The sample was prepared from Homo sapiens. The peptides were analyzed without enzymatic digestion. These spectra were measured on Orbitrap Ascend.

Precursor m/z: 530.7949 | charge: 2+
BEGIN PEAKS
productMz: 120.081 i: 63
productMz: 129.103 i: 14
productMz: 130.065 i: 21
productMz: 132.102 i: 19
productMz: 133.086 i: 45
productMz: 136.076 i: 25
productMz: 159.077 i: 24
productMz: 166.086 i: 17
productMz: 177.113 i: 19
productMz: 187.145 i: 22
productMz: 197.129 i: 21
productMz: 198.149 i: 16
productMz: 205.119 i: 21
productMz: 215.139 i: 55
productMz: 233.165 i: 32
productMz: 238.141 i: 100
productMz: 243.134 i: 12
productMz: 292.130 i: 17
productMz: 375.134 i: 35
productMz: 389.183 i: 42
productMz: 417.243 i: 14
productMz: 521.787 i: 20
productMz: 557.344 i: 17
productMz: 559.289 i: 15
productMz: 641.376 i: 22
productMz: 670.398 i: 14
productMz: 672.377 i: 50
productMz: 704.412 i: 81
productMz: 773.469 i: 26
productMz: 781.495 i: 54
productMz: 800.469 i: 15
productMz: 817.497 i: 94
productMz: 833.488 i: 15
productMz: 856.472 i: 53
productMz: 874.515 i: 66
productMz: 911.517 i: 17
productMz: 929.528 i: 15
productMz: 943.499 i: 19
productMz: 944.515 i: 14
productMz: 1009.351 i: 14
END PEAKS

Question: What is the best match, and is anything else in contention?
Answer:
* DATIRIWSV: 99%

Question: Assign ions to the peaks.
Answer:
  159.077 a2+
  205.119 y2+
  521.787 precursor-H2O++
  670.398 b6+
  773.469 y6+
  856.472 b7+
  874.515 y7+
  943.499 b8+

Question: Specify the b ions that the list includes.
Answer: b6, b7 and b8.

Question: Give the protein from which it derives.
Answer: Pre-mRNA-processing factor 19 (PRPF19, Q9UMS4), residues 285 to 293.

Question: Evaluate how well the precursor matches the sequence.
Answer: Calculation gives m/z 530.7929, hence an error of +3.7 ppm.

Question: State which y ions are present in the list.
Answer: y2, y6 and y7.